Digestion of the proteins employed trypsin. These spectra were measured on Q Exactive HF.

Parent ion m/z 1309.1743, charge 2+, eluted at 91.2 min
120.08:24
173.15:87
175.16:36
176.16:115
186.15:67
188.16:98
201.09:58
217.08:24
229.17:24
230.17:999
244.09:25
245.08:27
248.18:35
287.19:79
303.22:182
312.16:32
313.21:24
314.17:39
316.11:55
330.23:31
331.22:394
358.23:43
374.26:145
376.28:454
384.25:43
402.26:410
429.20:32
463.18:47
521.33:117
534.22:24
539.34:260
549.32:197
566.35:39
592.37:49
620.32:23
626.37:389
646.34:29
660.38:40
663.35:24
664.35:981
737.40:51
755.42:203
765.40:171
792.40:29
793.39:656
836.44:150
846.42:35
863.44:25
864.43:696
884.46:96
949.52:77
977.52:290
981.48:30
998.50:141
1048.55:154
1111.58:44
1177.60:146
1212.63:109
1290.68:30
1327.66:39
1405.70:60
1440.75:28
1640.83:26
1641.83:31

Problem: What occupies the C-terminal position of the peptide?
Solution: Lysine, symbol K.

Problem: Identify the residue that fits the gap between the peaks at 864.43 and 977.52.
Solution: The separation is 113.09, consistent with leucine or isoleucine (L/I) at residue mass 113.08.

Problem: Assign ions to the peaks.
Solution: 230.17 [tag ion] | 664.35 [b4+] | 864.43 [b6+] | 793.39 [b5+] | 376.28 [y1+] | 402.26 [b2+] | 331.22 [b1+] | 626.37 [y3+] | 977.52 [b7+] | 539.34 [y2+] | 755.42 [y4+] | 549.32 [b3+] | 303.22 [a1+] | 765.40 [a5+] | 1048.55 [b8+] | 836.44 [a6+] | 1177.60 [b9+] | 374.26 [a2+] | 998.50 [y6+] | 521.33 [a3+] | 1212.63 [y8+] | 884.46 [y5+] | 949.52 [a7+] | 1405.70 [b11+] | 201.09 [internal EA] | 316.11 [internal DEA] | 737.40 [y4-H2O+] | 463.18 [internal AFDE] | 1111.58 [y7+] | 384.25 [b2-H2O+] | 1327.66 [y9+] | 314.17 [internal EAI] | 846.42 [b6-H2O+] | 429.20 [internal DEAI] | 1641.83 [y12+ M+1] | 981.48 [y6-NH3+] | 1290.68 [b10+] | 646.34 [b4-H2O+] | 1440.75 [y10+] | 245.08 [internal DE] | 1640.83 [y12+] | 244.09 [internal NE] | 120.08 [immonium F] | 217.08 [internal DT]

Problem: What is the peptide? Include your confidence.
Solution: [TMT6plex]-TAFDEAIAELDTLNEESYK[TMT6plex], 99%

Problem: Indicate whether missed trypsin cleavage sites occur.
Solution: No missed cleavages.

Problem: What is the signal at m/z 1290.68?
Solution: For m/z 1290.68, the assignment is b10+: the first 10 residues (TAFDEAIAEL), charge 1+.